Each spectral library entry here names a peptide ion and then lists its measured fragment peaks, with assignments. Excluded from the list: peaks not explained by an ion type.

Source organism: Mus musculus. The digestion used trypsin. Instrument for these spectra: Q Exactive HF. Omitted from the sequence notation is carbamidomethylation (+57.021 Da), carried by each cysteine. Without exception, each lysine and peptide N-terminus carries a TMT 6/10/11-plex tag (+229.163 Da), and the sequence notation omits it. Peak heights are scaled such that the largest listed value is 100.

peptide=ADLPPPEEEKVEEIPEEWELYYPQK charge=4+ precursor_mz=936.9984
[
102.056	4 "immonium E"
136.076	22 "immonium Y"
159.092	30 "immonium W"
199.108	7 "int. PE-CO"
226.119	3 "int. PQ"
227.103	16 "int. PE"
230.171	44 "cleaved tag"
259.093	3 "int. EE"
273.213	8 "a(1)"
298.119	5 "int. EW-H2O"
301.197	9 "y(3)²⁺"
301.208	17 "b(1)"
316.130	6 "int. EW"
356.146	25 "int. PEE"
376.276	43 "y(1)"
416.235	56 "b(2)"
487.308	6 "y(2)-NH3"
501.325	6 "a(3)"
504.335	19 "y(2)"
529.320	45 "b(3)"
542.226	5 "int. PEEW"
601.389	100 "y(3)"
626.373	12 "b(4)"
671.268	8 "int. PEEWE"
764.452	23 "y(4)"
782.937	7 "b(10)²⁺"
832.472	6 "b(11)²⁺"
896.993	9 "b(12)²⁺"
927.517	7 "y(5)"
961.515	44 "b(13)²⁺"
1018.056	28 "b(14)²⁺"
1131.106	3 "b(16)²⁺"
1195.625	5 "b(17)²⁺"
1196.127	11 "b(17)²⁺ iso1"
]
Probability correct: 0.99

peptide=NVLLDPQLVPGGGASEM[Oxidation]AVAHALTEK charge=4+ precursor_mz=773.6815
[
101.072	4 "immonium Q"
110.072	12 "immonium H"
155.082	4 "int. PG"
185.092	3 "int. DP-CO"
198.124	3 "int. PQ-CO"
209.104	4 "int. AH"
212.104	3 "int. PGG"
213.087	3 "int. DP"
226.119	31 "int. PQ"
229.119	4 "int. LD"
230.171	15 "cleaved tag"
269.125	4 "int. PGGG"
339.203	4 "int. PQL"
340.163	5 "int. PGGGA"
341.146	4 "int. DPQ"
344.216	6 "b(1)"
376.276	17 "y(1)"
415.288	5 "a(2)"
441.270	3 "int. VLLD"
443.283	18 "b(2)"
505.320	9 "y(2)"
556.367	28 "b(3)"
606.368	15 "y(3)"
669.451	20 "b(4)"
719.452	16 "y(4)"
784.479	100 "b(5)"
790.489	20 "y(5)"
881.532	3 "b(6)"
903.984	8 "y(17)-CH4SO²⁺"
927.549	15 "y(6)"
935.985	4 "y(17)²⁺"
981.590	3 "a(7)"
998.586	17 "y(7)"
1009.590	18 "b(7)"
1097.654	5 "y(8)"
1122.675	3 "b(8)"
1168.691	3 "y(9)"
1251.732	3 "y(10)-CH4SO"
]
Probability correct: 0.99

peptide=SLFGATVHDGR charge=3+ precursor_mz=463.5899
[
110.072	100 "immonium H"
112.088	5 "immonium R-NH3"
120.081	53 "immonium F"
158.093	9 "y(1)-NH3"
173.092	4 "int. AT"
175.119	12 "y(1)"
215.114	6 "y(2)-NH3"
230.171	64 "cleaved tag"
232.141	83 "y(2)"
234.103	3 "y(4)-NH3²⁺"
237.135	6 "int. VH"
242.617	29 "y(4)²⁺"
253.094	21 "int. HD"
289.208	10 "a(1)"
317.203	44 "b(1)"
330.141	4 "y(3)-NH3"
347.168	28 "y(3)"
402.292	19 "a(2)"
412.277	3 "b(2)-H2O"
430.287	61 "b(2)"
467.200	5 "y(4)-NH3"
484.227	33 "y(4)"
549.362	9 "a(3)"
577.356	28 "b(3)"
583.296	11 "y(5)"
606.384	4 "a(4)"
634.378	64 "b(4)"
677.419	19 "a(5)"
684.343	5 "y(6)"
705.415	25 "b(5)"
778.469	4 "a(6)"
788.452	6 "b(6)-H2O"
806.463	7 "b(6)"
812.402	4 "y(8)"
]
Probability correct: 0.99

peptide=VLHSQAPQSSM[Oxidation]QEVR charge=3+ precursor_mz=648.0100
[
101.072	29 "immonium Q"
110.072	92 "immonium H"
158.093	12 "y(1)-NH3"
175.119	49 "y(1)"
198.124	8 "int. PQ-CO"
200.104	4 "int. QA"
216.098	10 "int. SQ"
226.119	21 "int. PQ"
230.171	83 "cleaved tag"
274.188	25 "y(2)"
290.195	43 "b(3)²⁺"
301.244	16 "a(1)"
324.706	30 "b(4)-H2O²⁺"
329.239	53 "b(1)"
333.710	32 "b(4)²⁺"
388.734	27 "b(5)-H2O²⁺"
397.740	20 "b(5)²⁺"
414.327	4 "a(2)"
433.259	12 "b(6)²⁺"
442.324	100 "b(2)"
551.389	14 "a(3)"
579.382	30 "b(3)"
666.416	26 "b(4)"
701.361	16 "y(6)-CH4SO"
776.464	4 "b(5)-H2O"
788.390	43 "y(7)-CH4SO"
794.473	13 "b(5)"
852.388	11 "y(7)"
865.508	5 "b(6)"
916.444	20 "y(8)-CH4SO"
1013.503	78 "y(9)-CH4SO"
1077.506	5 "y(9)"
1084.540	15 "y(10)-CH4SO"
]
Probability correct: 0.99

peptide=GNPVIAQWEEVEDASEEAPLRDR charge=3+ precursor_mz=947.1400
[
101.072	6 "immonium Q"
102.056	9 "immonium E"
112.087	10 "immonium R-NH3"
159.092	47 "immonium W"
169.134	13 "int. PV-CO"
175.119	61 "y(1)"
197.129	11 "int. PV"
200.103	10 "int. AQ"
230.171	34 "cleaved tag"
259.092	11 "int. EE"
287.192	18 "b(1)"
290.146	11 "y(2)"
310.213	6 "int. PVI"
316.130	12 "int. WE"
328.695	13 "y(5)²⁺"
364.215	25 "y(6)²⁺"
373.240	22 "a(2)"
401.235	70 "b(2)"
428.736	8 "y(7)²⁺"
498.289	21 "b(3)"
536.775	6 "y(9)²⁺"
569.362	28 "a(4)"
572.292	36 "y(10)²⁺"
597.358	100 "b(4)"
629.806	5 "y(11)²⁺"
638.375	6 "y(5)-H2O"
639.359	20 "y(5)-NH3"
656.385	7 "y(5)"
682.447	14 "a(5)"
709.417	6 "y(6)-H2O"
710.447	68 "b(5)"
727.421	7 "y(6)"
743.862	6 "y(13)²⁺"
781.479	41 "b(6)"
839.438	7 "y(7)-NH3"
881.544	9 "a(7)"
909.538	47 "b(7)"
1055.514	8 "y(9)-NH3"
1095.607	6 "b(8)"
1125.567	7 "y(10)-H2O"
1126.555	11 "y(10)-NH3"
1143.578	7 "y(10)"
1241.576	8 "y(11)-NH3"
1370.625	7 "y(12)-NH3"
]
Probability correct: 0.99